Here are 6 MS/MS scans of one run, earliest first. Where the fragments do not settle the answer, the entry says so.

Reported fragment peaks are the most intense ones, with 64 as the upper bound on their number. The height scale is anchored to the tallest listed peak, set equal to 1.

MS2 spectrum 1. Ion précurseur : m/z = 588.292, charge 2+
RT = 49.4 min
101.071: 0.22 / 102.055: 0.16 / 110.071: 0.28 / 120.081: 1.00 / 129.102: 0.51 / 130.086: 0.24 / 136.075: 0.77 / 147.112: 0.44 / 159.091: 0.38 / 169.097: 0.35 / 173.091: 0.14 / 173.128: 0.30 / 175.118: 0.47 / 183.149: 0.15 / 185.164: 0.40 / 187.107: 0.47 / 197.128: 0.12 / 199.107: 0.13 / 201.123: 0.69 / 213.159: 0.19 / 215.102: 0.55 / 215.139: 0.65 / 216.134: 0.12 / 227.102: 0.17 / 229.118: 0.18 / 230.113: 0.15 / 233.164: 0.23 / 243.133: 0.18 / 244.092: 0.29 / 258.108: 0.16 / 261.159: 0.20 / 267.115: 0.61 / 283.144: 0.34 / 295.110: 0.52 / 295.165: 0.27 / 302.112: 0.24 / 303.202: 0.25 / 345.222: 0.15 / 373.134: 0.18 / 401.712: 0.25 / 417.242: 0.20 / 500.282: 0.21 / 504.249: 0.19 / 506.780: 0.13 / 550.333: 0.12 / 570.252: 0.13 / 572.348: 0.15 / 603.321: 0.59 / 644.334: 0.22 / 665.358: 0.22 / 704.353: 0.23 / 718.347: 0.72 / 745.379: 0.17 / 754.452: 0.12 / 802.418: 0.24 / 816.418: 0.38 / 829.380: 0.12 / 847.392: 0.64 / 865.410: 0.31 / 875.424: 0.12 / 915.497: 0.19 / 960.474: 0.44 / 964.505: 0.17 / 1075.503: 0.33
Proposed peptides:
- VDLEDWNGVK as its M+1 isotope 99%
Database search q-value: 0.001; Residues whose order the peaks leave open: G8-V9
Identified fragments:
101.071: 0.22 n/a / 102.055: 0.16 immonium E / 110.071: 0.28 n/a / 120.081: 1.00 n/a / 129.102: 0.51 y1-18 / 130.086: 0.24 y1-17 / 136.075: 0.77 n/a / 147.112: 0.44 y1 / 159.091: 0.38 immonium W / 169.097: 0.35 n/a / 173.091: 0.14 n/a / 173.128: 0.30 n/a / 175.118: 0.47 n/a / 183.149: 0.15 n/a / 185.164: 0.40 n/a / 187.107: 0.47 a2 / 197.128: 0.12 n/a / 199.107: 0.13 n/a / 201.123: 0.69 n/a / 213.159: 0.19 n/a / 215.102: 0.55 b2 / 215.139: 0.65 n/a / 216.134: 0.12 n/a / 227.102: 0.17 n/a / 229.118: 0.18 n/a / 230.113: 0.15 n/a / 233.164: 0.23 n/a / 243.133: 0.18 n/a / 244.092: 0.29 n/a / 258.108: 0.16 n/a / 261.159: 0.20 n/a / 267.115: 0.61 n/a / 283.144: 0.34 n/a / 295.110: 0.52 n/a / 295.165: 0.27 n/a / 302.112: 0.24 n/a / 303.202: 0.25 y3 / 345.222: 0.15 n/a / 373.134: 0.18 n/a / 401.712: 0.25 n/a / 417.242: 0.20 y4 / 500.282: 0.21 n/a / 504.249: 0.19 n/a / 506.780: 0.13 n/a / 550.333: 0.12 n/a / 570.252: 0.13 n/a / 572.348: 0.15 n/a / 603.321: 0.59 y5 / 644.334: 0.22 n/a / 665.358: 0.22 n/a / 704.353: 0.23 n/a / 718.347: 0.72 y6 / 745.379: 0.17 n/a / 754.452: 0.12 n/a / 802.418: 0.24 n/a / 816.418: 0.38 n/a / 829.380: 0.12 y7-18 / 847.392: 0.64 y7 / 865.410: 0.31 n/a / 875.424: 0.12 n/a / 915.497: 0.19 n/a / 960.474: 0.44 y8 / 964.505: 0.17 n/a / 1075.503: 0.33 y9

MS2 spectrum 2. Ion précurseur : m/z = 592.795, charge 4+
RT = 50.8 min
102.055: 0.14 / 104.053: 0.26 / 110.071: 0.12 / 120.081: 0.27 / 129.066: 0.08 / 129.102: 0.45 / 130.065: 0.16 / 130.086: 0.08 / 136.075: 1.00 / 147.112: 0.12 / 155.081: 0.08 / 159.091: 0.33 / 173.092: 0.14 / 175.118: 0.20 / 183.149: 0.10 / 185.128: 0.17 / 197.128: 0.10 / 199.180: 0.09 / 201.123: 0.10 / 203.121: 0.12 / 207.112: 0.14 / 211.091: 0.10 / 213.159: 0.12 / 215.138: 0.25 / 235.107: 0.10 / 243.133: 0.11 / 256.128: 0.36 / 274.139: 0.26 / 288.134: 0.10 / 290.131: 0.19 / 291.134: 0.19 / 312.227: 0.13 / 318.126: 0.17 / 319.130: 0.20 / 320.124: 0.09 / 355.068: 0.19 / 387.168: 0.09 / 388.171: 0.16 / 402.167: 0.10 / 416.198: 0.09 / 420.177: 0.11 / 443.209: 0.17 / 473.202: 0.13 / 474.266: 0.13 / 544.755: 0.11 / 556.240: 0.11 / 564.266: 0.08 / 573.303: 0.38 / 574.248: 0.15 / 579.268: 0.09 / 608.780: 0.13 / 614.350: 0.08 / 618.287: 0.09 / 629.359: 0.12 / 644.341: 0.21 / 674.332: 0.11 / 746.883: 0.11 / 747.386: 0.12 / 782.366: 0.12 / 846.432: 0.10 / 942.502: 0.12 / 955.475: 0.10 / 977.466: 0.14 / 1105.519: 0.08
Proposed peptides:
- YAKPLTEDTIEQMEKDGIER as its M+2 isotope 90%
Residues whose order the peaks leave open: Y1-A2, K3-E7, D8-T9, I10-E11, E14-D16, G17-E19
Identified fragments:
102.055: 0.14 immonium E / 104.053: 0.26 immonium M / 110.071: 0.12 n/a / 120.081: 0.27 n/a / 129.066: 0.08 n/a / 129.102: 0.45 n/a / 130.065: 0.16 n/a / 130.086: 0.08 n/a / 136.075: 1.00 immonium Y / 147.112: 0.12 n/a / 155.081: 0.08 n/a / 159.091: 0.33 n/a / 173.092: 0.14 n/a / 175.118: 0.20 y1 / 183.149: 0.10 n/a / 185.128: 0.17 n/a / 197.128: 0.10 n/a / 199.180: 0.09 n/a / 201.123: 0.10 n/a / 203.121: 0.12 n/a / 207.112: 0.14 a2 / 211.091: 0.10 n/a / 213.159: 0.12 n/a / 215.138: 0.25 n/a / 235.107: 0.10 b2 / 243.133: 0.11 n/a / 256.128: 0.36 n/a / 274.139: 0.26 n/a / 288.134: 0.10 n/a / 290.131: 0.19 n/a / 291.134: 0.19 n/a / 312.227: 0.13 n/a / 318.126: 0.17 n/a / 319.130: 0.20 n/a / 320.124: 0.09 n/a / 355.068: 0.19 n/a / 387.168: 0.09 n/a / 388.171: 0.16 n/a / 402.167: 0.10 n/a / 416.198: 0.09 n/a / 420.177: 0.11 n/a / 443.209: 0.17 n/a / 473.202: 0.13 n/a / 474.266: 0.13 y4 / 544.755: 0.11 y9-17^2 / 556.240: 0.11 n/a / 564.266: 0.08 n/a / 573.303: 0.38 n/a / 574.248: 0.15 n/a / 579.268: 0.09 n/a / 608.780: 0.13 y10-18^2 / 614.350: 0.08 n/a / 618.287: 0.09 n/a / 629.359: 0.12 n/a / 644.341: 0.21 n/a / 674.332: 0.11 y11^2 / 746.883: 0.11 n/a / 747.386: 0.12 n/a / 782.366: 0.12 y13^2 / 846.432: 0.10 y7 / 942.502: 0.12 n/a / 955.475: 0.10 n/a / 977.466: 0.14 y8 / 1105.519: 0.08 y9

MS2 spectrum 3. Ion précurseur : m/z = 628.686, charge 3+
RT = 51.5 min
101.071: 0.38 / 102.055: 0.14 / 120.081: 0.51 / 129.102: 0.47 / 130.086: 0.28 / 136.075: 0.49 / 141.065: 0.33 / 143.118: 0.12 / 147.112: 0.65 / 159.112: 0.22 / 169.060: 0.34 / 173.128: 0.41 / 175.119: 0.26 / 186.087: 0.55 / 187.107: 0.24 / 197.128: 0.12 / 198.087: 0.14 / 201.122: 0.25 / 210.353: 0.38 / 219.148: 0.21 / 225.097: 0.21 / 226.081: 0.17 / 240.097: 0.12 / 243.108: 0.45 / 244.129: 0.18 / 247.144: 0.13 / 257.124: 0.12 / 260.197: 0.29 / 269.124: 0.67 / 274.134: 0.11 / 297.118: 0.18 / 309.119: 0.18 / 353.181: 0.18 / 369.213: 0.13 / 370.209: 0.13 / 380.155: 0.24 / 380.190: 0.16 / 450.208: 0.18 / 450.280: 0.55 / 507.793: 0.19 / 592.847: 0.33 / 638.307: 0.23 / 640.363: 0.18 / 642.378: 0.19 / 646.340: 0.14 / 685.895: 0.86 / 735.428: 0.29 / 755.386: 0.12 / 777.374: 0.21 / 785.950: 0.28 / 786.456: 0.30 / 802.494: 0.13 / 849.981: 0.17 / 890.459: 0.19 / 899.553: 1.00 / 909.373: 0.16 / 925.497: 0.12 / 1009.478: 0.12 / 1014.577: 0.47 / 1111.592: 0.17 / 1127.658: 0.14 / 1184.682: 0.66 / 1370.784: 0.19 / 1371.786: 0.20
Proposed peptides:
- ANGATVSVGIDPSKVE(me)VVK 60%
- ANGATVSVGIDPSK(me)VEVVK 15%
Too few site-determining ions to place the modification firmly.
Identified fragments, taking the likeliest candidate:
101.071: 0.38 n/a / 102.055: 0.14 n/a / 120.081: 0.51 n/a / 129.102: 0.47 y1-18 / 130.086: 0.28 y1-17 / 136.075: 0.49 n/a / 141.065: 0.33 n/a / 143.118: 0.12 n/a / 147.112: 0.65 y1 / 159.112: 0.22 int(VS-28) / 169.060: 0.34 b2-17 / 173.128: 0.41 y3^2 / 175.119: 0.26 n/a / 186.087: 0.55 b2 / 187.107: 0.24 int(VS) / 197.128: 0.12 n/a / 198.087: 0.14 n/a / 201.122: 0.25 int(TV) / 210.353: 0.38 n/a / 219.148: 0.21 n/a / 225.097: 0.21 b3-18 / 226.081: 0.17 b3-17 / 240.097: 0.12 n/a / 243.108: 0.45 b3 / 244.129: 0.18 int(SVG) / 247.144: 0.13 n/a / 257.124: 0.12 n/a / 260.197: 0.29 n/a / 269.124: 0.67 n/a / 274.134: 0.11 n/a / 297.118: 0.18 b4-17 / 309.119: 0.18 n/a / 353.181: 0.18 n/a / 369.213: 0.13 n/a / 370.209: 0.13 n/a / 380.155: 0.24 n/a / 380.190: 0.16 n/a / 450.208: 0.18 n/a / 450.280: 0.55 y8^2 / 507.793: 0.19 y9^2 / 592.847: 0.33 y11^2 / 638.307: 0.23 n/a / 640.363: 0.18 n/a / 642.378: 0.19 y12^2 / 646.340: 0.14 n/a / 685.895: 0.86 y13^2 / 735.428: 0.29 y14^2 / 755.386: 0.12 n/a / 777.374: 0.21 n/a / 785.950: 0.28 y15^2 / 786.456: 0.30 y15^2 isotope / 802.494: 0.13 y7 / 849.981: 0.17 y17^2 / 890.459: 0.19 n/a / 899.553: 1.00 y8 / 909.373: 0.16 n/a / 925.497: 0.12 n/a / 1009.478: 0.12 n/a / 1014.577: 0.47 y9 / 1111.592: 0.17 n/a / 1127.658: 0.14 y10 / 1184.682: 0.66 y11 / 1370.784: 0.19 y13 / 1371.786: 0.20 y13 isotope

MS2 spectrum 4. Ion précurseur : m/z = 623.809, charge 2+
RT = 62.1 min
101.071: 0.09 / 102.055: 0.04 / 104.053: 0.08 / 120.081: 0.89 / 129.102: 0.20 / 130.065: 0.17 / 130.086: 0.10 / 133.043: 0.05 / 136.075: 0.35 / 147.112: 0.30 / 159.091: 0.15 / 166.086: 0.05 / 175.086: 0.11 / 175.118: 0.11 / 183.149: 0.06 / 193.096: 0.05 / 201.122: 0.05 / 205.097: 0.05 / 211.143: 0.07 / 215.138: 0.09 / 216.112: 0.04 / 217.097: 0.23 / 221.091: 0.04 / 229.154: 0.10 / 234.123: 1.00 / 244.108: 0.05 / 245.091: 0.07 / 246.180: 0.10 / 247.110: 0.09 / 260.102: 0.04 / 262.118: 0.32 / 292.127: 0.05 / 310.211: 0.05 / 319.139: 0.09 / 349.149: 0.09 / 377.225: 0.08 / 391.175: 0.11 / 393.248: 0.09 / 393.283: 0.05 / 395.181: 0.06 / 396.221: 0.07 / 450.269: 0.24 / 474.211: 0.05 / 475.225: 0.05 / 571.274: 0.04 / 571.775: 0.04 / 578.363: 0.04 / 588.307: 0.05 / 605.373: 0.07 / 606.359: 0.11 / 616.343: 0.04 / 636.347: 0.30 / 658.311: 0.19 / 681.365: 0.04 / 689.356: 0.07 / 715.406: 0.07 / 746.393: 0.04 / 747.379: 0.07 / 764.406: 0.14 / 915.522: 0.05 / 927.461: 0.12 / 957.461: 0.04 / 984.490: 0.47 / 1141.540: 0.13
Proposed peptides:
- NFGYQWGFVK as its M+1 isotope 99%
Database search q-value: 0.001; Residues whose order the peaks leave open: N1-F2
Identified fragments:
101.071: 0.09 immonium Q / 102.055: 0.04 n/a / 104.053: 0.08 n/a / 120.081: 0.89 immonium F / 129.102: 0.20 y1-18 / 130.065: 0.17 n/a / 130.086: 0.10 y1-17 / 133.043: 0.05 n/a / 136.075: 0.35 immonium Y / 147.112: 0.30 y1 / 159.091: 0.15 immonium W / 166.086: 0.05 n/a / 175.086: 0.11 n/a / 175.118: 0.11 n/a / 183.149: 0.06 n/a / 193.096: 0.05 int(GY-28) / 201.122: 0.05 n/a / 205.097: 0.05 int(FG) / 211.143: 0.07 n/a / 215.138: 0.09 n/a / 216.112: 0.04 n/a / 217.097: 0.23 n/a / 221.091: 0.04 int(GY) / 229.154: 0.10 y2-17 / 234.123: 1.00 a2 / 244.108: 0.05 b2-18 / 245.091: 0.07 b2-17 / 246.180: 0.10 y2 / 247.110: 0.09 n/a / 260.102: 0.04 n/a / 262.118: 0.32 b2 / 292.127: 0.05 int(YQ) / 310.211: 0.05 n/a / 319.139: 0.09 b3 / 349.149: 0.09 int(GYQ) / 377.225: 0.08 n/a / 391.175: 0.11 int(WGF) / 393.248: 0.09 y3 / 393.283: 0.05 n/a / 395.181: 0.06 n/a / 396.221: 0.07 n/a / 450.269: 0.24 y4 / 474.211: 0.05 n/a / 475.225: 0.05 n/a / 571.274: 0.04 n/a / 571.775: 0.04 n/a / 578.363: 0.04 n/a / 588.307: 0.05 n/a / 605.373: 0.07 n/a / 606.359: 0.11 n/a / 616.343: 0.04 n/a / 636.347: 0.30 y5 / 658.311: 0.19 n/a / 681.365: 0.04 n/a / 689.356: 0.07 n/a / 715.406: 0.07 n/a / 746.393: 0.04 n/a / 747.379: 0.07 y6-17 / 764.406: 0.14 y6 / 915.522: 0.05 n/a / 927.461: 0.12 y7 / 957.461: 0.04 n/a / 984.490: 0.47 y8 / 1141.540: 0.13 n/a

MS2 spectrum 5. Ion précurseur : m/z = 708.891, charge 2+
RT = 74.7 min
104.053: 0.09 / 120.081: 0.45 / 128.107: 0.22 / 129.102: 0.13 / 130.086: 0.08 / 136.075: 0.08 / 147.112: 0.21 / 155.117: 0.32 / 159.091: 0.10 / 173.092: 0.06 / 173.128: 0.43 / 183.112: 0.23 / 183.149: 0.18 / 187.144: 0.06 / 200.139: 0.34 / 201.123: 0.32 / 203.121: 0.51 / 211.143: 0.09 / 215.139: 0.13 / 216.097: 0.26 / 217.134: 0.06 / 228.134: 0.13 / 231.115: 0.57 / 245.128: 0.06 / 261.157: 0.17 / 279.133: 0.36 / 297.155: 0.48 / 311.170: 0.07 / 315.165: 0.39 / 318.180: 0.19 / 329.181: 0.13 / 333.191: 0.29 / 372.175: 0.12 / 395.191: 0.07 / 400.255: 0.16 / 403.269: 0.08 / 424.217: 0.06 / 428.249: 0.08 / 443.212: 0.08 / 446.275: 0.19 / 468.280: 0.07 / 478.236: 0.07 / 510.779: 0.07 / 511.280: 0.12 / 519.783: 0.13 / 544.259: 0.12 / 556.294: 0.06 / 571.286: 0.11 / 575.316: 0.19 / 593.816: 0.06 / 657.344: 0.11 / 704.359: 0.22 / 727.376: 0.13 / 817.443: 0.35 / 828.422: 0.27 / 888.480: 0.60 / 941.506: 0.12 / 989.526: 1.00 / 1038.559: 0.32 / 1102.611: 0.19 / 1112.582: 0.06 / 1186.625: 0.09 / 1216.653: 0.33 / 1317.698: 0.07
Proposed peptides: no reliable match

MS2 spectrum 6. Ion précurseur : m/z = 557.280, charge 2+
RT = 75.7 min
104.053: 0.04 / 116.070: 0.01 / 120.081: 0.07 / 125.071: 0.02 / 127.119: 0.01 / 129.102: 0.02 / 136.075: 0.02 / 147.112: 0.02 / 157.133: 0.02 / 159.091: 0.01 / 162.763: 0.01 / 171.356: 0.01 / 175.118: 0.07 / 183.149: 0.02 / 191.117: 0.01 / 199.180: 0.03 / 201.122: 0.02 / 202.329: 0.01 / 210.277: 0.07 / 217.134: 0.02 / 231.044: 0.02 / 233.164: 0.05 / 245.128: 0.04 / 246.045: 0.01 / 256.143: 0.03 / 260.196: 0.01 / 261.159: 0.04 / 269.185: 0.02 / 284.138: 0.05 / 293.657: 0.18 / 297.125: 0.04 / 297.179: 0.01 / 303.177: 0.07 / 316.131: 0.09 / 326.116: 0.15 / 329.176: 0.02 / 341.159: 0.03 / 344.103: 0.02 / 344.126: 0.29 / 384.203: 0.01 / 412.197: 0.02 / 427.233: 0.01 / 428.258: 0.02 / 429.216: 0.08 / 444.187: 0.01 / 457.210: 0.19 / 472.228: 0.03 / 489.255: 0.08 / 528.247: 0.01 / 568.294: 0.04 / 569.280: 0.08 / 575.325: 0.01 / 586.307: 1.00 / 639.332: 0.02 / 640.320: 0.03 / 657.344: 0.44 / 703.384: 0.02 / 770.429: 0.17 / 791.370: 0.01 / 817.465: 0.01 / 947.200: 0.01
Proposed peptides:
- C(pyrocam)SILAPWGAR 75%
Identified fragments:
104.053: 0.04 n/a / 116.070: 0.01 n/a / 120.081: 0.07 n/a / 125.071: 0.02 n/a / 127.119: 0.01 n/a / 129.102: 0.02 n/a / 136.075: 0.02 n/a / 147.112: 0.02 n/a / 157.133: 0.02 n/a / 159.091: 0.01 immonium W / 162.763: 0.01 n/a / 171.356: 0.01 n/a / 175.118: 0.07 y1 / 183.149: 0.02 n/a / 191.117: 0.01 n/a / 199.180: 0.03 n/a / 201.122: 0.02 int(SI) / 202.329: 0.01 n/a / 210.277: 0.07 n/a / 217.134: 0.02 n/a / 231.044: 0.02 b2 / 233.164: 0.05 n/a / 245.128: 0.04 n/a / 246.045: 0.01 n/a / 256.143: 0.03 int(PW-28) / 260.196: 0.01 n/a / 261.159: 0.04 n/a / 269.185: 0.02 n/a / 284.138: 0.05 int(PW) / 293.657: 0.18 y5^2 / 297.125: 0.04 n/a / 297.179: 0.01 n/a / 303.177: 0.07 y3 / 316.131: 0.09 a3 / 326.116: 0.15 b3-18 / 329.176: 0.02 y6^2 / 341.159: 0.03 int(PWG) / 344.103: 0.02 n/a / 344.126: 0.29 b3 / 384.203: 0.01 n/a / 412.197: 0.02 int(APWG) / 427.233: 0.01 n/a / 428.258: 0.02 n/a / 429.216: 0.08 a4 / 444.187: 0.01 n/a / 457.210: 0.19 b4 / 472.228: 0.03 y4-17 / 489.255: 0.08 y4 / 528.247: 0.01 b5 / 568.294: 0.04 n/a / 569.280: 0.08 y5-17 / 575.325: 0.01 n/a / 586.307: 1.00 y5 / 639.332: 0.02 n/a / 640.320: 0.03 y6-17 / 657.344: 0.44 y6 / 703.384: 0.02 n/a / 770.429: 0.17 y7 / 791.370: 0.01 n/a / 817.465: 0.01 n/a / 947.200: 0.01 n/a

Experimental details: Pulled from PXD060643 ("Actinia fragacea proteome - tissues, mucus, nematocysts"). Material from Actinia fragacea was analysed. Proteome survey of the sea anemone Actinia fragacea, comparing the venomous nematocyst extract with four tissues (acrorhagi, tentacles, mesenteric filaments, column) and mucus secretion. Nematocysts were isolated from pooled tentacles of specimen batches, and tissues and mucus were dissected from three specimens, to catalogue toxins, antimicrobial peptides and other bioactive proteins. Sample details: material: nematocysts; extract: SDT buffer protein extract, trypsin digest. The peptides come from proteins digested with trypsin. The data come from Q Exactive HF.